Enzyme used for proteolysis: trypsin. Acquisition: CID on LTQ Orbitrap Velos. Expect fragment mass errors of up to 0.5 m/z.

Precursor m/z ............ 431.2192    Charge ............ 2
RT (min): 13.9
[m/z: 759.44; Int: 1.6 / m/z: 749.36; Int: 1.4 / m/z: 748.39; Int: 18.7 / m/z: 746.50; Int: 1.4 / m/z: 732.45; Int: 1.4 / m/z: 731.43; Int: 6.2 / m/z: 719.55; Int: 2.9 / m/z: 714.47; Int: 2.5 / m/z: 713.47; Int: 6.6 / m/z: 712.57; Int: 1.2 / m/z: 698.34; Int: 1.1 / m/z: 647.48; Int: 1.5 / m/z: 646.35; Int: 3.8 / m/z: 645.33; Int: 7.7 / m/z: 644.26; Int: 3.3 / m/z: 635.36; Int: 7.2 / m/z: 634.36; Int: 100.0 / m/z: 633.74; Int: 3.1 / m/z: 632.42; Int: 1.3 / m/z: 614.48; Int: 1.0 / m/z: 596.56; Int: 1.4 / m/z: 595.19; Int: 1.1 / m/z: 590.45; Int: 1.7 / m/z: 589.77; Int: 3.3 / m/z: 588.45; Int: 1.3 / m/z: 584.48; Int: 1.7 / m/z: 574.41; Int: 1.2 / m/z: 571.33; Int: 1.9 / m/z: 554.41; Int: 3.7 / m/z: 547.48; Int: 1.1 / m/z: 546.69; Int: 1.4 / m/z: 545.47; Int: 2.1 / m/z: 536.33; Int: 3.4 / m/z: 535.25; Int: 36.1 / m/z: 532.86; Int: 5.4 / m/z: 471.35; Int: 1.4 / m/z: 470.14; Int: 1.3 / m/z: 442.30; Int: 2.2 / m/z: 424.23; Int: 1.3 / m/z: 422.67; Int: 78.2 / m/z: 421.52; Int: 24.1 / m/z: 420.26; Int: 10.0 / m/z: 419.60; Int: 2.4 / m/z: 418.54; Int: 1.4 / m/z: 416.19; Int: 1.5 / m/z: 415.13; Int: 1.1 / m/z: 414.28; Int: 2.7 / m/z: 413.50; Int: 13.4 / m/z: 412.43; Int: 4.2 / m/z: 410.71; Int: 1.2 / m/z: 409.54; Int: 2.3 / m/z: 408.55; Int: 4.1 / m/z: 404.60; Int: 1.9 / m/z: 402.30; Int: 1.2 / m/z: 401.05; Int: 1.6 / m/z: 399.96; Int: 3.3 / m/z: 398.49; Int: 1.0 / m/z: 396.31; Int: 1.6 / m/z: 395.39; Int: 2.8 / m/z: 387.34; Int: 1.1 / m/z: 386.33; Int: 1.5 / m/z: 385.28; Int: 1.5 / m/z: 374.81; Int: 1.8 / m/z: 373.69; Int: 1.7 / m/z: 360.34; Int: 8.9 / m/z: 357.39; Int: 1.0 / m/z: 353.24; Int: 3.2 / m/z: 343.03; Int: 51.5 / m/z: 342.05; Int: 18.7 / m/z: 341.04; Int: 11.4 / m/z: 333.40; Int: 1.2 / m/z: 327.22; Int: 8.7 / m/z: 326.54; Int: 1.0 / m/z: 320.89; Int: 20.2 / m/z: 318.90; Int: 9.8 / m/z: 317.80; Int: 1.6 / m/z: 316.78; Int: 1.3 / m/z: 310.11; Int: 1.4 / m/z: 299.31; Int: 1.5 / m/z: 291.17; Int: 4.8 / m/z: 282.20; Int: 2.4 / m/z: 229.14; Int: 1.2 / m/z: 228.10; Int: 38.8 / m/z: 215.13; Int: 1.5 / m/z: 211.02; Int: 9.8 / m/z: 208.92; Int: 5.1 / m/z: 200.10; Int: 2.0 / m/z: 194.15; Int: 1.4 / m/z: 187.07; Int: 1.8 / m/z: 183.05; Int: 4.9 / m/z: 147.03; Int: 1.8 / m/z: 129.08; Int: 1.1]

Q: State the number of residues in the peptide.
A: 8 residues in total.

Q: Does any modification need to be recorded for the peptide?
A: No, none to report.

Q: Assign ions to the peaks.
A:
  291.17 y3 +GSK
  420.26 y4 +E
  535.25 y5 +D
  634.36 y6 +V
  748.39 y7 +N
  228.10 b2 +LN
  327.22 b3 +V
  442.30 b4 +D
  731.43 y7-NH3
  200.10 a2
  211.02 b2-NH3 or y4++
  536.33 y5 13C
  635.36 y6 13C
  732.45 y7-NH3 13C
  749.36 y7 13C

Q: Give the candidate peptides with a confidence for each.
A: LNVDEGSK
Est. probability: 99%

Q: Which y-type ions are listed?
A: y3, y4, y5, y6 and y7.

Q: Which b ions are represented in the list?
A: b2, b3 and b4.

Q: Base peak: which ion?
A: The peak at m/z 634.36 is y6: the last 6 residues (VDEGSK), charge 1+.

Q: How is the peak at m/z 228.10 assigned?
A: The ion at m/z 228.10 is b2, corresponding to the first 2 residues (LN), charge 1+.